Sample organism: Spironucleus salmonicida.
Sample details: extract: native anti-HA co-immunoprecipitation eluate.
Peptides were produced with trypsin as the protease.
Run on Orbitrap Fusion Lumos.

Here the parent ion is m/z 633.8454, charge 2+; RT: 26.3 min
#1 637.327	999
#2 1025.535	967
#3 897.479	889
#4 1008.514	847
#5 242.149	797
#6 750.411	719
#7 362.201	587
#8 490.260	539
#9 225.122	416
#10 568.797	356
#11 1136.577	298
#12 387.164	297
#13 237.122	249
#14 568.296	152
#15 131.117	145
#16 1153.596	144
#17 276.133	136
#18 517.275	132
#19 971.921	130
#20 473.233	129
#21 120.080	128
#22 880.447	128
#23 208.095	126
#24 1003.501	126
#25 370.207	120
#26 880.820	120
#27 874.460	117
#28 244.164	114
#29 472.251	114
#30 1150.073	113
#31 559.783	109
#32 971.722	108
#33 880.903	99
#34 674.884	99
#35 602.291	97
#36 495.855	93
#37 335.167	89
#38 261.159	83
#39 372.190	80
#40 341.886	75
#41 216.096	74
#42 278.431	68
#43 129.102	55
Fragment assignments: y_5 (637.327); y_8 (1025.535); y_7 (897.479); y_8-NH3 (1008.514); b_2 (242.149); y_6 (750.411); y_3 (362.201); y_4 (490.260); b_2-NH3 (225.122); y_9-NH3 (1136.577); y_9-H2O(2+) (568.296); y_9 (1153.596); internal-QF (276.133); b_4 (517.275); y_4-NH3 (473.233); imm. F (120.080); y_7-NH3 (880.447); b_3 (370.207); y_4-H2O (472.251); internal-FL (261.159); internal-QS (216.096); y_1-H2O (129.102)
Best hit: IQQFLFQSQK - very high, 99%
Modifications: none; Formula: C59H91N15O16; Explained intensity: 75%; Source protein: Uncharacterized protein (SS50377_14288, V6LM02); Species: Spironucleus salmonicida; Residues the ladder does not order: S8-K10